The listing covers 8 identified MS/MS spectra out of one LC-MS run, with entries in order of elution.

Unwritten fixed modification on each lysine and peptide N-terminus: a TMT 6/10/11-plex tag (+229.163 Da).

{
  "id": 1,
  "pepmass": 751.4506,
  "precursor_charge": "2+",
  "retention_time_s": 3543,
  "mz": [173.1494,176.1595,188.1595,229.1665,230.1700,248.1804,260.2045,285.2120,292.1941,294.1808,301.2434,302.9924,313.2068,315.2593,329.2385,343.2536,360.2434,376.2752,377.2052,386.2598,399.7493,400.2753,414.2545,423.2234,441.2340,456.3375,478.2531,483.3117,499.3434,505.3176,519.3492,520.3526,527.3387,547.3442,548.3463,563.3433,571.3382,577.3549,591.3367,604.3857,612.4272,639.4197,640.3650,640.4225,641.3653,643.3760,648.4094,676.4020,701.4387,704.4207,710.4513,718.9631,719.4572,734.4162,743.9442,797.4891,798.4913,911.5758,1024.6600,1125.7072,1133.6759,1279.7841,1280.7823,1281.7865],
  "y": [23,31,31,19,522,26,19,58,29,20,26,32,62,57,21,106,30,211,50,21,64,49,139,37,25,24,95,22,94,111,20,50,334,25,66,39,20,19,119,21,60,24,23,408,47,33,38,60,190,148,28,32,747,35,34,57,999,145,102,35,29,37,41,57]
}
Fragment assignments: 376.2752: y1+ +K; 505.3176: y2+ +E; 604.3857: y3+ +V; 701.4387: y4+ +P; 798.4913: y5+ +P; 399.7493: y5++; 911.5758: y6+ +L; 1024.6600: y7+ +I; 1125.7072: y8+ +T; 377.2052: b1+ +M(ox); 478.2531: b2+ +T; 591.3367: b3+ +I; 704.4207: b4+ +L; 414.2545: b2-CH4SO+; 527.3387: b3-CH4SO+; 640.4225: b4-CH4SO+; 563.3433: a3+; 719.4572: precursor-CH4SO++; 294.1808: int. PPV; 423.2234: int. PPVE; 230.1700: whole tag
Leading candidate: M(ox)TILPPVEK
Chance of being right: 99%

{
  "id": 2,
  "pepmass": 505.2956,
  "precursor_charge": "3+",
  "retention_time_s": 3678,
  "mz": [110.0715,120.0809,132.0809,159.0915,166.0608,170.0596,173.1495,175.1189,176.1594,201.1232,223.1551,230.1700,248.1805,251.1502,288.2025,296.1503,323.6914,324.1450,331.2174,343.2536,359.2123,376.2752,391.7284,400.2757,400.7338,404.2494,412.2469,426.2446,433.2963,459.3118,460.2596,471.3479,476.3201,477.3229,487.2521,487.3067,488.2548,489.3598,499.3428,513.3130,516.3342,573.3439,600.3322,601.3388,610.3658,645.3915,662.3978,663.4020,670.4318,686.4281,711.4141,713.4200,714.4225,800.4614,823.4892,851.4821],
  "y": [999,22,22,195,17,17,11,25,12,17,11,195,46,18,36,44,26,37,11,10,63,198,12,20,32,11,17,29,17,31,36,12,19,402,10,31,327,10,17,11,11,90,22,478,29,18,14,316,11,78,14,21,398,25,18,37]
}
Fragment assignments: 376.2752: y1+ +K; 477.3229: y2+ +T; 663.4020: y3+ +W; 800.4614: y4+ +H; 400.7338: y4++; 359.2123: b1+ +E; 488.2548: b2+ +E; 601.3388: b3+ +L; 714.4225: b4+ +L; 851.4821: b5+ +H; 426.2446: b5++; 459.3118: y2-H2O+; 645.3915: y3-H2O+; 323.6914: y3-NH3++; 391.7284: y4-H2O++; 331.2174: a1+; 460.2596: a2+; 573.3439: a3+; 686.4281: a4+; 823.4892: a5+; 223.1551: int. LH-CO; 251.1502: int. LH; 296.1503: int. HW-CO; 324.1450: int. HW; 110.0715: imm. H; 159.0915: imm. W; 230.1700: whole tag
Leading candidate: EELLHWTK
Chance of being right: 99%

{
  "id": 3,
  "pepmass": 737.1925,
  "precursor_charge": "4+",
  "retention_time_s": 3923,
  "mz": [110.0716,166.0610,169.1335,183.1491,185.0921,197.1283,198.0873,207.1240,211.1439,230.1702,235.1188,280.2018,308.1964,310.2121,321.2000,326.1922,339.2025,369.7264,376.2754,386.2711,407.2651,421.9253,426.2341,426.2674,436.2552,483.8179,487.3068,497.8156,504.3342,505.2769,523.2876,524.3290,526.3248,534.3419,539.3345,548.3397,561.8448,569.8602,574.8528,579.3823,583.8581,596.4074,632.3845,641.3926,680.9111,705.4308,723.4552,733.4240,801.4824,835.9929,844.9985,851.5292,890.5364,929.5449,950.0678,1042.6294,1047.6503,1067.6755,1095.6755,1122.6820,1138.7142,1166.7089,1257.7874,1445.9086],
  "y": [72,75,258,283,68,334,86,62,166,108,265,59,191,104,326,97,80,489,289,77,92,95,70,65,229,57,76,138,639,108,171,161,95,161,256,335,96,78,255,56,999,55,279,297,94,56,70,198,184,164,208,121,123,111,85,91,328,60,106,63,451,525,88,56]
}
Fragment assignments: 376.2754: y1+ +K; 504.3342: y2+ +Q; 641.3926: y3+ +H; 321.2000: y3++; 369.7264: y4++ +P; 851.5292: y5+ +I; 426.2674: y5++; 1047.6503: y7+ +PV; 524.3290: y7++; 1257.7874: y9+ +PL; 890.5364: y14++; 386.2711: b1+ +R; 596.4074: b3+ +PI; 497.8156: b7++; 1095.6755: b8+ +T; 548.3397: b8++; 1166.7089: b9+ +A; 583.8581: b9++; 632.3845: b10++ +P; 680.9111: b11++ +P; 801.4824: b13++ +IQ; 844.9985: b14++ +S; 950.0678: b16++ +PL; 487.3068: y2-NH3+; 579.3823: b3-NH3+; 539.3345: b8-H2O++; 574.8528: b9-H2O++; 835.9929: b14-H2O++; 1067.6755: a8+; 1138.7142: a9+; 169.1335: int. PV-CO; 183.1491: int. PI-CO; 185.0921: int. SP; 197.1283: int. PV; 207.1240: int. PH-CO; 211.1439: int. PI; 235.1188: int. PH; 308.1964: int. PIP; 310.2121: int. LPV; 339.2025: int. PIQ; 407.2651: int. PLPV; 426.2341: int. PIQS; 436.2552: int. PPIQ; 523.2876: int. PPIQS; 110.0716: imm. H; 230.1702: whole tag
Leading candidate: RPIPISTTAPPIQSPLPVIPHQK
Chance of being right: 99%

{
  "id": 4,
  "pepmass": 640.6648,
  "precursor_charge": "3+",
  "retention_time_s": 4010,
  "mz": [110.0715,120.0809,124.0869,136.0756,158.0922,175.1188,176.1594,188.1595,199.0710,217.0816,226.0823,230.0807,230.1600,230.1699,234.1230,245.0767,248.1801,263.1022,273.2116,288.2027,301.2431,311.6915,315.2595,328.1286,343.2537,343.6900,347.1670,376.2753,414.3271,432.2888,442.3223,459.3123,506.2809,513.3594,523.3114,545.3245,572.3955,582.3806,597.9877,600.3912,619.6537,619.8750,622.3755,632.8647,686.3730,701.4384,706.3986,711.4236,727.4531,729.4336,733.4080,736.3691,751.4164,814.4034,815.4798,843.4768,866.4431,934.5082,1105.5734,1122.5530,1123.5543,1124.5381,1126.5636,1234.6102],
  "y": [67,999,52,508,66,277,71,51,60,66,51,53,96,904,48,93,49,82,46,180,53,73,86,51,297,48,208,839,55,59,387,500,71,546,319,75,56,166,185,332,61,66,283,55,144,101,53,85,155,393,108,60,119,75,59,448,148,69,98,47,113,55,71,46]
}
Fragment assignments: 376.2753: y1+ +K; 523.3114: y2+ +M(ox); 686.3730: y3+ +Y; 343.6900: y3++; 343.2537: b1+ +L; 442.3223: b2+ +V; 513.3594: b3+ +A; 600.3912: b4+ +S; 729.4336: b5+ +E; 843.4768: b6+ +N; 1105.5734: b8+ +FD; 1234.6102: b9+ +E; 459.3123: y2-CH4SO+; 506.2809: y2-NH3+; 622.3755: y3-CH4SO+; 311.6915: y3-CH4SO++; 751.4164: y4-CH4SO+; 866.4431: y5-CH4SO+; 582.3806: b4-H2O+; 711.4236: b5-H2O+; 315.2595: a1+; 414.3271: a2+; 572.3955: a4+; 701.4384: a5+; 815.4798: a6+; 199.0710: int. SE-H2O; 217.0816: int. SE; 245.0767: int. DE; 263.1022: int. FD; 120.0809: imm. F; 136.0756: imm. Y; 230.1699: whole tag
Leading candidate: LVASENFDEYM(ox)K
Chance of being right: 99%

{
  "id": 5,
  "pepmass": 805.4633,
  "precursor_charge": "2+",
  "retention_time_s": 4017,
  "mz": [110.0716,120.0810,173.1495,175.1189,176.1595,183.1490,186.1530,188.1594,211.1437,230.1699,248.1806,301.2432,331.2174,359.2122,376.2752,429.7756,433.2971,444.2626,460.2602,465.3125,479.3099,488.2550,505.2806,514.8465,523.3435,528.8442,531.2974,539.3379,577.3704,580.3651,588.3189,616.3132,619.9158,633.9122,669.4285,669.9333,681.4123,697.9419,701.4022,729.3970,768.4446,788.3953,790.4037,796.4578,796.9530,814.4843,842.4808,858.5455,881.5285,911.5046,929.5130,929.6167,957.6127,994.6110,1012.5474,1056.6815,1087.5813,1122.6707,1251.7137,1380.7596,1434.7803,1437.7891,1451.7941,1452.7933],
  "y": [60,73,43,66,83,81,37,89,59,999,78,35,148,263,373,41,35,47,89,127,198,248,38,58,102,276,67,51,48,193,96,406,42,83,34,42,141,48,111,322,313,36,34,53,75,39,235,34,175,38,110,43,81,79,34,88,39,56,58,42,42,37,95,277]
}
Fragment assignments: 376.2752: y1+ +K; 523.3435: y2+ +F; 580.3651: y3+ +G; 681.4123: y4+ +T; 768.4446: y5+ +S; 881.5285: y6+ +L; 994.6110: y7+ +L; 1122.6707: y8+ +Q; 1251.7137: y9+ +E; 359.2122: b1+ +E; 488.2550: b2+ +E; 616.3132: b3+ +Q; 729.3970: b4+ +L; 842.4808: b5+ +L; 929.5130: b6+ +S; 1087.5813: b8+ +TG; 911.5046: b6-H2O+; 1012.5474: b7-H2O+; 331.2174: a1+; 460.2602: a2+; 588.3189: a3+; 701.4022: a4+; 814.4843: a5+; 796.4578: precursor-H2O++; 796.9530: precursor-NH3++; 120.0810: imm. F; 230.1699: whole tag
Leading candidate: EEQLLSTGFK
Chance of being right: 99%

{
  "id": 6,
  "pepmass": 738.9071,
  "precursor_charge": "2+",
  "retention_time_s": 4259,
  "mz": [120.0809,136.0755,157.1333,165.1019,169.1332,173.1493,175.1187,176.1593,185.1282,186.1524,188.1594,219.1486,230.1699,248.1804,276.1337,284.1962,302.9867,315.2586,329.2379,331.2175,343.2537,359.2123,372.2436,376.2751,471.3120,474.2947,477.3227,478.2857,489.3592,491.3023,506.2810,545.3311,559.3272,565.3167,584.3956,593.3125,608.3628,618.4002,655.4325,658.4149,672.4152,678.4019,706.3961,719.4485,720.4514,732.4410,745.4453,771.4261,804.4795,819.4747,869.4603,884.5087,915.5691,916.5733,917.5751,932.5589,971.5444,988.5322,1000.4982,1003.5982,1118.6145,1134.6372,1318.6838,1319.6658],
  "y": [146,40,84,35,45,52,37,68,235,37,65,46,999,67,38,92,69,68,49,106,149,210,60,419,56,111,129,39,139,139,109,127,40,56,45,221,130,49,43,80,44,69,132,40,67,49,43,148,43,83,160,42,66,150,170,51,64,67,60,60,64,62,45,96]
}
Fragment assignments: 376.2751: y1+ +K; 477.3227: y2+ +T; 608.3628: y3+ +M; 771.4261: y4+ +Y; 884.5087: y5+ +I; 971.5444: y6+ +S; 1118.6145: y7+ +F; 359.2123: b1+ +E; 506.2810: b2+ +F; 593.3125: b3+ +S; 706.3961: b4+ +I; 869.4603: b5+ +Y; 1000.4982: b6+ +M; 331.2175: a1+; 478.2857: a2+; 565.3167: a3+; 678.4019: a4+; 120.0809: imm. F; 136.0755: imm. Y; 230.1699: whole tag
Leading candidate: EFSIYMTK
Chance of being right: 99%
Probably co-isolated: LMALSNEIK, 2+, precursor 738.94. Ions: 474.2947: b2+; 489.3592: y2+; 545.3311: b3+; 618.4002: y3+; 658.4149: b4+; 732.4410: y4+; 745.4453: b5+; 819.4747: y5+; 932.5589: y6+; 988.5322: b7+; 1003.5982: y7+; 1134.6372: y8+

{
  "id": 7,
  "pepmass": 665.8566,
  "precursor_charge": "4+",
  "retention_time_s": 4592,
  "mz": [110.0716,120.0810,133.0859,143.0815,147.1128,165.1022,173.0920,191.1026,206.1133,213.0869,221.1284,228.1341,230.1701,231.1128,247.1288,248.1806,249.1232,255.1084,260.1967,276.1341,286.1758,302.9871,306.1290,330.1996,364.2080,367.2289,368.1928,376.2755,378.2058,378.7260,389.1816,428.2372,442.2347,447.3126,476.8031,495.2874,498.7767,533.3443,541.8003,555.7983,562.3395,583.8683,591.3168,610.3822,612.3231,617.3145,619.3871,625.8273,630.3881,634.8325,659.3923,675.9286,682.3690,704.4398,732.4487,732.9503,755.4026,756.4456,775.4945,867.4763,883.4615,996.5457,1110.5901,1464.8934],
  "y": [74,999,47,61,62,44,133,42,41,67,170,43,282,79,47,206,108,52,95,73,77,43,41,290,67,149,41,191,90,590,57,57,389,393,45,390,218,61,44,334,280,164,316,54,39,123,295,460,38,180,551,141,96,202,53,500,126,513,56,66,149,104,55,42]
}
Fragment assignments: 376.2755: y1+ +K; 447.3126: y2+ +A; 562.3395: y3+ +D; 659.3923: y4+ +P; 330.1996: y4++; 756.4456: y5+ +P; 378.7260: y5++; 367.2289: b1+ +H; 495.2874: b2+ +Q; 755.4026: b4+ +PY; 378.2058: b4++; 883.4615: b5+ +Q; 442.2347: b5++; 996.5457: b6+ +L; 498.7767: b6++; 1110.5901: b7+ +N; 555.7983: b7++; 591.3168: b8++ +A; 634.8325: b9++ +S; 867.4763: y6-NH3+; 625.8273: b9-H2O++; 682.3690: b10-H2O++; 213.0869: int. PD; 221.1284: int. FT-CO; 228.1341: int. LN; 231.1128: int. FT-H2O; 249.1232: int. FT; 276.1341: int. FQ; 389.1816: int. QPY; 110.0716: imm. H; 120.0810: imm. F; 230.1701: whole tag
Leading candidate: HQPYQLNASLFTFQPPDAK
Chance of being right: 99%

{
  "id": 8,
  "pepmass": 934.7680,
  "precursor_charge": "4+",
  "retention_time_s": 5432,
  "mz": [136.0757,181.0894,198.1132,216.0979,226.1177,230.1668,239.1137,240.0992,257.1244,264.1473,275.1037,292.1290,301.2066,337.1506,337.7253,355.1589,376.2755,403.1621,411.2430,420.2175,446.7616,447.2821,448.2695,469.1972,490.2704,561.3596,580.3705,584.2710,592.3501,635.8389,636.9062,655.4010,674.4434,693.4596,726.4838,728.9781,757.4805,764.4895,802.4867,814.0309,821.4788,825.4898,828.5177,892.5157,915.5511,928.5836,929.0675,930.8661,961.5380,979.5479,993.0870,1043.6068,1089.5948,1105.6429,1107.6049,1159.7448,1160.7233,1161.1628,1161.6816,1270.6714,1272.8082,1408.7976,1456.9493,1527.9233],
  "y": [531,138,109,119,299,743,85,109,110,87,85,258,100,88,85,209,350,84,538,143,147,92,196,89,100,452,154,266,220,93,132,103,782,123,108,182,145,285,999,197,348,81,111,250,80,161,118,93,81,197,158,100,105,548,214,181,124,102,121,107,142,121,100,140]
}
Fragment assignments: 376.2755: y1+ +K; 592.3501: y3+ +SE; 802.4867: y5+ +PI; 1159.7448: y6+ +K; 580.3705: y6++; 693.4596: y8++ +LL; 1456.9493: y9+ +A; 728.9781: y9++; 764.4895: y10++ +A; 814.0309: y11++ +V; 993.0870: y14++ +END; 1105.6429: y16++ +PQ; 301.2066: b1+ +A; 561.3596: b3+ +FL; 674.4434: b4+ +L; 821.4788: b5+ +M(ox); 892.5157: b6+ +A; 979.5479: b7+ +S; 1107.6049: b8+ +Q; 1270.6714: b9+ +Y; 1161.1628: y17-NH3++; 757.4805: b5-CH4SO+; 828.5177: b6-CH4SO+; 915.5511: b7-CH4SO+; 961.5380: b7-H2O+; 1043.6068: b8-CH4SO+; 1089.5948: b8-H2O+; 216.0979: int. SQ; 226.1177: int. QP; 257.1244: int. QQ; 292.1290: int. QY; 337.1506: int. PQE-H2O; 355.1589: int. PQE; 136.0757: imm. Y
Leading candidate: AFLLM(ox)ASQYQQPQENDVAALLKPISEK
Chance of being right: 99%

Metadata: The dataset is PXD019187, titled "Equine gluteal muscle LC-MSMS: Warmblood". The sample originates from Equus caballus. Sample details: strain: Warmblood; material: gluteus medius muscle; mixed groups: myofibrillar myopathy and control horses in one TMT10 set; extract: RIPA buffer protein extract, tryptic peptides. Protease used: trypsin. These spectra were measured on Q Exactive HF.